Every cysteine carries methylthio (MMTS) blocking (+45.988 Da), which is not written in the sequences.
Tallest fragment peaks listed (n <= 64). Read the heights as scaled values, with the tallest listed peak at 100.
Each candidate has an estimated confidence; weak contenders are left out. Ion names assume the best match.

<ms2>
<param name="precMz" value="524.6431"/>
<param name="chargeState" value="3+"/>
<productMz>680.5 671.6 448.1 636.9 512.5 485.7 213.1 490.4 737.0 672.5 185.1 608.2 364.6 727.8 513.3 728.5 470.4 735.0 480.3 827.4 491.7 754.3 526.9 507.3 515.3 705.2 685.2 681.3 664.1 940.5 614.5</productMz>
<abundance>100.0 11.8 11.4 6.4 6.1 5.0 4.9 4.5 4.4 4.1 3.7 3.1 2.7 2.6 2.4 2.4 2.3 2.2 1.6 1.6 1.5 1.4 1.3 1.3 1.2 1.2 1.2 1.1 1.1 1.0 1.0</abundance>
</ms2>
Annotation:
185.1	a2
213.1	b2
448.1	y12-H2O 3+
470.4	y8 2+
608.2	y10 2+
636.9	y11 2+
671.6	y12-H2O 2+
680.5	y12 2+
737.0	y13 2+
Suggested sequence: VLSGYLPDLTPLRK
Match probability: 0.99
Molecular formula: C73H122N18O20; Monoisotopic mass: 1570.9083 Da; Precursor mass error: -0.5 ppm; Explained intensity: 75%; Bonds covered: 5 of 13; Species: Bemisia tabaci; Precursor neutral mass: 1570.907 Da; Order not fixed by the main ion series: Y5-L6, P7-K14

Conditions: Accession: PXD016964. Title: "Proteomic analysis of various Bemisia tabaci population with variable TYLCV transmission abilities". The analysed material came from Bemisia tabaci. Experimental condition: material: whole adult insects; medium: cotton seedlings. The proteins underwent trypsin digestion. These spectra were measured on LTQ Orbitrap Velos. Low-resolution MS/MS; allow 0.5 m/z on fragment masses.